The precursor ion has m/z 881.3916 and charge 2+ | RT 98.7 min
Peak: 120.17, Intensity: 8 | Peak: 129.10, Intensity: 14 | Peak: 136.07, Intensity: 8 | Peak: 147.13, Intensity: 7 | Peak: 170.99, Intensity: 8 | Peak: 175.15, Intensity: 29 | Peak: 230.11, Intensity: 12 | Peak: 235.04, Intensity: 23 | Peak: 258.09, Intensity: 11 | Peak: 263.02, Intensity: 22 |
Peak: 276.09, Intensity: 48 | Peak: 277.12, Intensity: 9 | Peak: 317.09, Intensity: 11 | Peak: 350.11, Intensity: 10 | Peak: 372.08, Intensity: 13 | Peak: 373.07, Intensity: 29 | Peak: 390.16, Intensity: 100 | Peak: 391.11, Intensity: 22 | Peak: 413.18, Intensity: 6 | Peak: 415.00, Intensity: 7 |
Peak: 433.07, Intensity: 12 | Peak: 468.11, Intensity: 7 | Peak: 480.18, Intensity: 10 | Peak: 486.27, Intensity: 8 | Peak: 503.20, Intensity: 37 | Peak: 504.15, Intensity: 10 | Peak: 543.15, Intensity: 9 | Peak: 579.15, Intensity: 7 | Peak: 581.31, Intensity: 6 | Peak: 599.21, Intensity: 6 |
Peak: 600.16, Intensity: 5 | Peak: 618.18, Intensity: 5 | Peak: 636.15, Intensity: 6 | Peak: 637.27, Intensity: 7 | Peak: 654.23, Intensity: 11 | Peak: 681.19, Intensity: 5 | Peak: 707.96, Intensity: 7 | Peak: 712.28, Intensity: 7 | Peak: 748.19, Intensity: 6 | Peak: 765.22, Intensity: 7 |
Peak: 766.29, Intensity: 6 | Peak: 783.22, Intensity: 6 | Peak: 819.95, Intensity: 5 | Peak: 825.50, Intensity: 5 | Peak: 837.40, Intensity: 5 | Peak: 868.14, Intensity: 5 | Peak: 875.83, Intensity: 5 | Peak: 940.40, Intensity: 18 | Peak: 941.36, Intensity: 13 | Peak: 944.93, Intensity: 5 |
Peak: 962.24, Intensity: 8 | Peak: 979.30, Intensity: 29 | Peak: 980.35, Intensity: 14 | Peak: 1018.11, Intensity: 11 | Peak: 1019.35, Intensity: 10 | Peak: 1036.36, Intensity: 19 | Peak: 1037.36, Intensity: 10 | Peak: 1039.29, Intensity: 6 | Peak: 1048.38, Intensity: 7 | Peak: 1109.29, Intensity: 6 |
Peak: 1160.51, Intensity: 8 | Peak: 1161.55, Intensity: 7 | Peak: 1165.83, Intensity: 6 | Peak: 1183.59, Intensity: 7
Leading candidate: DFSTQFGPVEC(triox)LNTR
How sure: probable
Mods: trioxidation on C11 | Formula: C74H112N20O28S | Theoretical neutral mass: 1760.7676 Da | Matched intensity: 59% | Bond coverage: 9 of 14 | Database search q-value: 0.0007 | Protein: Pyruvate carboxylase (LOC108715122, A0A1L8GCZ4) | Position in protein: 1021-1035 | Precursor neutral mass: 1760.769 Da | Order not fixed by the main ion series: D1-F2, T4-Q5, G7-E10
Fragment assignments:
Peak: 120.17, Intensity: 8 <unassigned> | Peak: 129.10, Intensity: 14 <unassigned> | Peak: 136.07, Intensity: 8 <unassigned> | Peak: 147.13, Intensity: 7 <unassigned> | Peak: 170.99, Intensity: 8 <unassigned> | Peak: 175.15, Intensity: 29 <y1> | Peak: 230.11, Intensity: 12 <unassigned> | Peak: 235.04, Intensity: 23 <a2> | Peak: 258.09, Intensity: 11 <y2-H2O> | Peak: 263.02, Intensity: 22 <b2> |
Peak: 276.09, Intensity: 48 <y2> | Peak: 277.12, Intensity: 9 <unassigned> | Peak: 317.09, Intensity: 11 <unassigned> | Peak: 350.11, Intensity: 10 <b3> | Peak: 372.08, Intensity: 13 <y3-H2O> | Peak: 373.07, Intensity: 29 <y3-NH3> | Peak: 390.16, Intensity: 100 <y3> | Peak: 391.11, Intensity: 22 <y3+i> | Peak: 413.18, Intensity: 6 <unassigned> | Peak: 415.00, Intensity: 7 <unassigned> |
Peak: 433.07, Intensity: 12 <b4-H2O> | Peak: 468.11, Intensity: 7 <unassigned> | Peak: 480.18, Intensity: 10 <unassigned> | Peak: 486.27, Intensity: 8 <y4-NH3> | Peak: 503.20, Intensity: 37 <y4> | Peak: 504.15, Intensity: 10 <y4+i> | Peak: 543.15, Intensity: 9 <unassigned> | Peak: 579.15, Intensity: 7 <b5> | Peak: 581.31, Intensity: 6 <unassigned> | Peak: 599.21, Intensity: 6 <unassigned> |
Peak: 600.16, Intensity: 5 <unassigned> | Peak: 618.18, Intensity: 5 <unassigned> | Peak: 636.15, Intensity: 6 <y5-H2O> | Peak: 637.27, Intensity: 7 <y5-NH3> | Peak: 654.23, Intensity: 11 <y5> | Peak: 681.19, Intensity: 5 <unassigned> | Peak: 707.96, Intensity: 7 <unassigned> | Peak: 712.28, Intensity: 7 <unassigned> | Peak: 748.19, Intensity: 6 <unassigned> | Peak: 765.22, Intensity: 7 <unassigned> |
Peak: 766.29, Intensity: 6 <unassigned> | Peak: 783.22, Intensity: 6 <unassigned> | Peak: 819.95, Intensity: 5 <unassigned> | Peak: 825.50, Intensity: 5 <unassigned> | Peak: 837.40, Intensity: 5 <unassigned> | Peak: 868.14, Intensity: 5 <unassigned> | Peak: 875.83, Intensity: 5 <unassigned> | Peak: 940.40, Intensity: 18 <unassigned> | Peak: 941.36, Intensity: 13 <unassigned> | Peak: 944.93, Intensity: 5 <unassigned> |
Peak: 962.24, Intensity: 8 <unassigned> | Peak: 979.30, Intensity: 29 <y8 or b9> | Peak: 980.35, Intensity: 14 <unassigned> | Peak: 1018.11, Intensity: 11 <unassigned> | Peak: 1019.35, Intensity: 10 <unassigned> | Peak: 1036.36, Intensity: 19 <y9> | Peak: 1037.36, Intensity: 10 <y9+i> | Peak: 1039.29, Intensity: 6 <unassigned> | Peak: 1048.38, Intensity: 7 <unassigned> | Peak: 1109.29, Intensity: 6 <unassigned> |
Peak: 1160.51, Intensity: 8 <unassigned> | Peak: 1161.55, Intensity: 7 <unassigned> | Peak: 1165.83, Intensity: 6 <unassigned> | Peak: 1183.59, Intensity: 7 <y10>

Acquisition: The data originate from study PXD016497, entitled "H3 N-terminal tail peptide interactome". Species of origin: Xenopus laevis. Sample conditions: material: egg extract; extract: biotinylated H3.3 N-terminal tail peptide pull-down, streptavidin beads. The proteins had been digested by trypsin. These are HCD spectra acquired on Orbitrap Fusion. The fragment scans are low resolution (about ±0.5 m/z).